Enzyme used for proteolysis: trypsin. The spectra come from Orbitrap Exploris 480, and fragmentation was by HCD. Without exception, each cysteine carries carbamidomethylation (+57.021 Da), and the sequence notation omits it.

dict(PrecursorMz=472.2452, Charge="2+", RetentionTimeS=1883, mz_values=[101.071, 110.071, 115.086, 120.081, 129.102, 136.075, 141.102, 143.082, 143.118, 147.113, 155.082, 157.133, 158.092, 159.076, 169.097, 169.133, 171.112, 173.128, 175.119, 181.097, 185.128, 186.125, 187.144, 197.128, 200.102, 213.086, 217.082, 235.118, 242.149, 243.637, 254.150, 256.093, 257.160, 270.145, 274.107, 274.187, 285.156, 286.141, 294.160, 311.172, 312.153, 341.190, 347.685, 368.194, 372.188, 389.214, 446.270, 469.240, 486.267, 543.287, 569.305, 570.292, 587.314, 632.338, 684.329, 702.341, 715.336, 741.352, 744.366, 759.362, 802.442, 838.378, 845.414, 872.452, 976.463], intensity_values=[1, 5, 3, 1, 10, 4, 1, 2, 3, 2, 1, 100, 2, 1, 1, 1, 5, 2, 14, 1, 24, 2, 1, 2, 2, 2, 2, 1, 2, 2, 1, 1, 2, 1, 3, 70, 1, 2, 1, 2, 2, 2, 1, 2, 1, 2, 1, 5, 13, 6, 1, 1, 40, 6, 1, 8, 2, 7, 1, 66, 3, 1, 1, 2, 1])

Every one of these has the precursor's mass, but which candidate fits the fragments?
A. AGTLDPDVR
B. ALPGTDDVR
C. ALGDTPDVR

ALGDTPDVR, labeled C. Counting the matched b and y ions gives 6 for A, 6 for B and 12 for C.

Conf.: secure
Explained peaks:
175.119	y1
274.187	y2
389.214	y3
486.267	y4
243.637	y4²⁺
587.314	y5
294.160	y5²⁺
702.341	y6
759.362	y7
872.452	y8
185.128	b2
242.149	b3
158.092	y1-NH3
257.160	y2-NH3
372.188	y3-NH3
469.240	y4-NH3
569.305	y5-H2O
570.292	y5-NH3
285.156	y5-H2O²⁺
684.329	y6-H2O
741.352	y7-H2O
157.133	a2
143.118	int. LG-CO
171.112	int. LG
213.086	int. PD
217.082	int. DT
286.141	int. LGD
312.153	int. PDV
Another precursor seems to contribute: AAGIGEGTIR, 2+, precursor 472.76. Ions: b2 143.082, b3 200.102, y4 446.270, y6 632.338, y8 802.442